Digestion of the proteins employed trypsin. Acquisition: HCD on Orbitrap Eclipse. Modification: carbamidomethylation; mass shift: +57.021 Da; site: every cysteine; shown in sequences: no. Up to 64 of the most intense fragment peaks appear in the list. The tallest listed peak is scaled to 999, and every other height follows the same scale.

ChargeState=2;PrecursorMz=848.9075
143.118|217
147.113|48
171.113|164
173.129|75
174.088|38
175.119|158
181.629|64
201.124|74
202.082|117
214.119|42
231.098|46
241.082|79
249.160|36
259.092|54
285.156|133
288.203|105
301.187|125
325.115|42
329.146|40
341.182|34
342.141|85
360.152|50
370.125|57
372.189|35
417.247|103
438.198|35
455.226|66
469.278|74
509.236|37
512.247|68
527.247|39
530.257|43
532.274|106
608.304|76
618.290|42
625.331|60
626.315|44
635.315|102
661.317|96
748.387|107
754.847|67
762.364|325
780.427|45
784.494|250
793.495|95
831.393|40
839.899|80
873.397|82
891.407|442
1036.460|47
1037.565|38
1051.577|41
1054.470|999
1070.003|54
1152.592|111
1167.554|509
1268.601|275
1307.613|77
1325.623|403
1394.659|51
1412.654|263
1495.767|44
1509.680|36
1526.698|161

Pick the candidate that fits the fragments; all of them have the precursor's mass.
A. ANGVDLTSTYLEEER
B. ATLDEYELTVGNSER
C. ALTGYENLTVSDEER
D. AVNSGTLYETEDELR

D.

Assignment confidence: very high, 99%
Ion assignments:
mz,ion
1054.470,y(8)
1167.554,y(9)
891.407,y(7)
1325.623,y(11)
762.364,y(6)
1268.601,y(10)
1412.654,y(12)
143.118,a(2)
171.113,b(2)
1526.698,y(13)
175.119,y(1)
285.156,b(3)
202.082,internal NS
532.274,y(4)
288.203,y(2)
417.247,y(3)
661.317,y(5)
873.397,y(7)-H2O
839.899,parent-H2O++
1307.613,y(11)-H2O
512.247,b(6)-H2O
754.847,y(13)-H2O++
625.331,b(7)-H2O
360.152,internal NSGT
1036.460,y(8)-H2O
231.098,internal ET
626.315,b(7)-NH3
530.257,b(6)
214.119,internal VN
174.088,internal NS-CO
1509.680,y(13)-NH3
372.189,b(4)